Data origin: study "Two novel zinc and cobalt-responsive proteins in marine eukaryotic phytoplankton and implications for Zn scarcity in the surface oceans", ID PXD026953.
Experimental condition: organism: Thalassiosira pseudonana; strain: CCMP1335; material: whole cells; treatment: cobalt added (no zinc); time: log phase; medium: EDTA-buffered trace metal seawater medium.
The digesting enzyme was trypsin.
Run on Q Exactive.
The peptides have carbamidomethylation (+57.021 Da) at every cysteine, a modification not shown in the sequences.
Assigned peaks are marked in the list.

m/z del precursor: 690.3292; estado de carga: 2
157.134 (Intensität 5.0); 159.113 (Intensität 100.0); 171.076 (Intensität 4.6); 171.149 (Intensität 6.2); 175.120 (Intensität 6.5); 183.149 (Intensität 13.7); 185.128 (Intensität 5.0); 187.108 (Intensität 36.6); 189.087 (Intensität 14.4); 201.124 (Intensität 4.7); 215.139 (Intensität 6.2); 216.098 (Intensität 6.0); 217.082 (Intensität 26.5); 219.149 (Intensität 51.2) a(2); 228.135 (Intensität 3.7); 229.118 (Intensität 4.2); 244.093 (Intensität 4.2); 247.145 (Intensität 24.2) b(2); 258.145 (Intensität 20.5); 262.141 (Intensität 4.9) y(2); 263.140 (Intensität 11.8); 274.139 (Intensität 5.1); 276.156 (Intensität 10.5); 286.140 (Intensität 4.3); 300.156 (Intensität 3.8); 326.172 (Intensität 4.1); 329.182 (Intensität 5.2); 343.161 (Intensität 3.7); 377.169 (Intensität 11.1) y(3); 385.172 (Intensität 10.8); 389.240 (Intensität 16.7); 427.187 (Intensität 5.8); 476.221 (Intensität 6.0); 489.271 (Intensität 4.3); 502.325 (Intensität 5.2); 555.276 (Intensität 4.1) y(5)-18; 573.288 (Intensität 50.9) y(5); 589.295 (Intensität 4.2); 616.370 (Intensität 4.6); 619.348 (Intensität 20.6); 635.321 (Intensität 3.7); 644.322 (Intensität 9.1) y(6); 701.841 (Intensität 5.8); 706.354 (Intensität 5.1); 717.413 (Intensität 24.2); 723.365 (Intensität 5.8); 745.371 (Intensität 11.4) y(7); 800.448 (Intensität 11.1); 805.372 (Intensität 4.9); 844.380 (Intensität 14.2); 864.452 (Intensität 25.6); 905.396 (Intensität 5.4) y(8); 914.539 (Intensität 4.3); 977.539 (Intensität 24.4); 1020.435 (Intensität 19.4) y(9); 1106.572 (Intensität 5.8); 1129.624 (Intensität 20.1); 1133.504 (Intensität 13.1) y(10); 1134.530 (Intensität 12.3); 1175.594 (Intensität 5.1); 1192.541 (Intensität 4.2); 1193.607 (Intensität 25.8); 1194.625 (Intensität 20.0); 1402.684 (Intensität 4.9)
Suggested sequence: FVIDCTAPVDDK
Reliability: very strong
Molecular formula: C60H94N14O21S | Share of listed intensity explained: 25% | Bonds covered: 8 of 11 | Source protein: Large ribosomal subunit protein eL22 (RL22, B8C5H1) | Location: 14-25 | Residues whose order the peaks leave open: F1-V2, P8-V9, D11-K12
Probably mixed in: SVSELM[Oxidation]TNIIEK (2+, m/z 690.36): b(2) 187.108, b(3) 274.139, y(2) 276.156, y(3) 389.240, y(4) 502.325, y(5) 616.370, y(6) 717.413, y(7) 864.452, y(8) 977.539, y(9) 1106.572, y(10) 1193.607